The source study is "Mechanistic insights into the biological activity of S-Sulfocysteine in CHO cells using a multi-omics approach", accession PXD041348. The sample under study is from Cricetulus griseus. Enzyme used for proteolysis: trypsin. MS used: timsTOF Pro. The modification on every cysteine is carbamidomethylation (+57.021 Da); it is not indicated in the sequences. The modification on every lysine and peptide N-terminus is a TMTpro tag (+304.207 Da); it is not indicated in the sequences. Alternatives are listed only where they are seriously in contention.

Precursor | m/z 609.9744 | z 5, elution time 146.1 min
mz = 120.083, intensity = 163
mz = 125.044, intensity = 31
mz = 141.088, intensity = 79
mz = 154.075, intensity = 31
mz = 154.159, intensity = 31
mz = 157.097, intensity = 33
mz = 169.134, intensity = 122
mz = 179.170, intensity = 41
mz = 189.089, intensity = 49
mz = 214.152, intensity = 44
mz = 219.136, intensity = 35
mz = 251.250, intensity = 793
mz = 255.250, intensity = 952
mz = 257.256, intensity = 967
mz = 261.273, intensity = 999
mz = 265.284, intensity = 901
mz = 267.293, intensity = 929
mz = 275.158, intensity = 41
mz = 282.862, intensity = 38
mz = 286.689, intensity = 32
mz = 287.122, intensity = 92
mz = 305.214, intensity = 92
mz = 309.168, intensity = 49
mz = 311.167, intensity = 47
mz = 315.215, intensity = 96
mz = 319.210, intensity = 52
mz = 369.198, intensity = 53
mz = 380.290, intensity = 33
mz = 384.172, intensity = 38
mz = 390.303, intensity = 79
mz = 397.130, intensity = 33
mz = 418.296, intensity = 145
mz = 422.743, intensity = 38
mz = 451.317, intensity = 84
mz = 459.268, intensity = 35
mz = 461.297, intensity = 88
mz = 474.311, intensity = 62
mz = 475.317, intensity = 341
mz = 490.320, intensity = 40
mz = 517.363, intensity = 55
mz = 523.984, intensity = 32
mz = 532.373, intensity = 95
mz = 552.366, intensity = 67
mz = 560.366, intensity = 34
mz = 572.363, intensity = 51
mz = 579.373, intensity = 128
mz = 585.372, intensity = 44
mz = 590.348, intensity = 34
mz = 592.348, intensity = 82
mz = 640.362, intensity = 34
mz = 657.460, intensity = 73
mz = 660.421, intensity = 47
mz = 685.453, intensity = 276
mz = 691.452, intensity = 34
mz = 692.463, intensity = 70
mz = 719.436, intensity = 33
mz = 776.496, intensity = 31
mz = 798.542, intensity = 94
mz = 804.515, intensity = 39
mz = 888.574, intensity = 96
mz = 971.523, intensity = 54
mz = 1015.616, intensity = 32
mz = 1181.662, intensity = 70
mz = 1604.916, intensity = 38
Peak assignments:
- y1 +K, 451.317
- y2 +Q, 579.373
- y3 +L, 692.463
- y5 +PV, 888.574
- b1 +I, 418.296
- b2 +G, 475.317
- b3 +P, 572.363
- b4 +I, 685.453
- b5 +L, 798.542
- b9-18, 1181.662
- a1, 390.303
- a4, 657.460
- intact tag, 305.214
Ranked matches:
1. IGPILDTNALQGEVKPVLQK (highly likely, 90%)
Elemental formula: C120[13C]21H240N28[15N]6O38; Monoisotopic mass: 3044.8419 Da; Error: -2.1 ppm; Share of listed intensity explained: 17%; From protein: Protein phosphatase 2, regulatory subunit A, beta (Ppp2r1b, A0A8C2N0K7); Location: 530-549; Residues the ladder does not order: D6-K15, P16-V17